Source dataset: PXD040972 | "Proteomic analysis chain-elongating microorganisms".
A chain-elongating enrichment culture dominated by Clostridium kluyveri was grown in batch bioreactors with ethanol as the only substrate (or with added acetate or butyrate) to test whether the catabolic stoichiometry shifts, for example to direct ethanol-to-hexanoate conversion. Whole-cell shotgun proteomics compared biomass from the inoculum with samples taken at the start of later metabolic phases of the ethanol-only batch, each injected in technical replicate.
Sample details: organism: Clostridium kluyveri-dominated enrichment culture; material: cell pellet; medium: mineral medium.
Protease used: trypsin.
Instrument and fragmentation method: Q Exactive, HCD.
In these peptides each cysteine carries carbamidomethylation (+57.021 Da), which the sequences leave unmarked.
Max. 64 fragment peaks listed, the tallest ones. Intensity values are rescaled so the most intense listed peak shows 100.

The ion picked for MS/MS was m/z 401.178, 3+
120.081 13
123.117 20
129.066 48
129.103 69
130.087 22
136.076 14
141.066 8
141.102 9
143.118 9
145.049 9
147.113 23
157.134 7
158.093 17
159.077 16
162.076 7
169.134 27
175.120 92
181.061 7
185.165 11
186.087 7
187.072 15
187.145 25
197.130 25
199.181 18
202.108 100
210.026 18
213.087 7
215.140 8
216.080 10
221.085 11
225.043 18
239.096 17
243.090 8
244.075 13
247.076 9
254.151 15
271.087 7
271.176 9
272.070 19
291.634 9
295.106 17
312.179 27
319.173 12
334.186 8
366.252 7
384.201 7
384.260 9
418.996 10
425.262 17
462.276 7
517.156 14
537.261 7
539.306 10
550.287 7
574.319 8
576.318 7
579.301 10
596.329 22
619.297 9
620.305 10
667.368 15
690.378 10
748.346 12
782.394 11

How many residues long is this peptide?
Length: 10 residues.

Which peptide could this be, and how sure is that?
QCMDAGNLHR 0.99

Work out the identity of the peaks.
175.120  y1
312.179  y2
425.262  y3
539.306  y4
596.329  y5
667.368  y6
334.186  y6++
782.394  y7
158.093  y1-NH3
579.301  y5-NH3
271.087  b2-H2O
272.070  b2-NH3
517.156  b4-H2O

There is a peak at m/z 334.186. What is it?
The ion at m/z 334.186 is y6++, corresponding to the last 6 residues (AGNLHR), charge 2+.